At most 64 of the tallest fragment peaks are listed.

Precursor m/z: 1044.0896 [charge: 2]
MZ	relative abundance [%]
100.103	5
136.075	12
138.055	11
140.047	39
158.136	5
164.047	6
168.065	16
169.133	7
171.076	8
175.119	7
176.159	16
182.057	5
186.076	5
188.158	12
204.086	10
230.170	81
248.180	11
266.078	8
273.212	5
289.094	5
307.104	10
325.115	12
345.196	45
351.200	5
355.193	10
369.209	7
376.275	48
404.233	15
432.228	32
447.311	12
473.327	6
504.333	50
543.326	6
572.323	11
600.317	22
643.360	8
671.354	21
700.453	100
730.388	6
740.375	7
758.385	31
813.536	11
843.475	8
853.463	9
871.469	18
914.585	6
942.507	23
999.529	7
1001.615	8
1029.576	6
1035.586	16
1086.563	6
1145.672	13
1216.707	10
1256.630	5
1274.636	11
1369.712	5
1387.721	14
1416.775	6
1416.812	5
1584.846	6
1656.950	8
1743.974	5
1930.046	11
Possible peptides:
* [+229.1629]-DSPAASLAGSSTLPVGAK[+229.1629] (prob. 0.99)
PTMs: a TMT 6/10/11-plex tag on the N-terminus and a TMT 6/10/11-plex tag on K18; Calculated monoisotopic mass: 2086.1676 Da; Intensity explained: 68%; Bond coverage: 15 of 17; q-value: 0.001; Taxon: Nematostella vectensis; Observed mass: 2086.165 Da; Peptide ends: one end was not made by the enzyme; Residues the ladder does not order: P3-A4, P14-V15
Assignments:
230.170 whole tag
345.196 b1
376.275 y1
404.233 a2
432.228 b2
447.311 y2
504.333 y3
572.323 a4
600.317 b4
643.360 a5
671.354 b5
700.453 y5
730.388 a6
740.375 b6-H2O
758.385 b6
813.536 y6
843.475 a7
853.463 b7-H2O
871.469 b7
914.585 y7
942.507 b8
999.529 b9
1001.615 y8
1086.563 b10
1145.672 y10
1216.707 y11
1256.630 b12-H2O
1274.636 b12
1369.712 b13-H2O
1387.721 b13
1416.812 y13

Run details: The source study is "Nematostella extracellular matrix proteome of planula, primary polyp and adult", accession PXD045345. Source organism: Nematostella vectensis. Sample details: material: decellularized mesoglea (extracellular matrix). Peptides were generated by digestion with trypsin. Run on Q Exactive.